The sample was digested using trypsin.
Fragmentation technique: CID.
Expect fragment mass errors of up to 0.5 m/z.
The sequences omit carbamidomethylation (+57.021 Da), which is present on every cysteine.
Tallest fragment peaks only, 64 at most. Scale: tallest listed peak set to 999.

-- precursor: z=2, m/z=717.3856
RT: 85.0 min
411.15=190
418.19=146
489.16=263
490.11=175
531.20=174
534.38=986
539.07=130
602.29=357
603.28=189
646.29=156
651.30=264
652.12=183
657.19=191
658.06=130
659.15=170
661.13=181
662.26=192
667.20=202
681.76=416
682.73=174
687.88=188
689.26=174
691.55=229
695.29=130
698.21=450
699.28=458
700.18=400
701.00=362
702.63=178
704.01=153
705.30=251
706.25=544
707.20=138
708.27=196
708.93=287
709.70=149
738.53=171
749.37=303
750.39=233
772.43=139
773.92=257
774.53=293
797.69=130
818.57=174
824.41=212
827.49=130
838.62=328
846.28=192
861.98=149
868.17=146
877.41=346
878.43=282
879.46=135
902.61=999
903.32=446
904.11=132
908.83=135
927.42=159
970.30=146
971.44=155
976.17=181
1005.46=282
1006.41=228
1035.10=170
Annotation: 489.16 y4; 602.29 y5 +I; 749.37 y6 +F; 877.41 y7 +Q; 1005.46 y8 +Q; 411.15 b4-H2O; 927.42 b8-H2O; 708.27 parent-H2O++; 603.28 y5 M+1; 1006.41 y8 M+1
Best hit: ESIVQQFINDLK
Assignment confidence: strong, 90%
Mods: none; Elemental formula: C64H104N16O21; Monoisotopic mass: 1432.7562 Da; Precursor error: +0.3 ppm; Cleavages seen: 5 of 11; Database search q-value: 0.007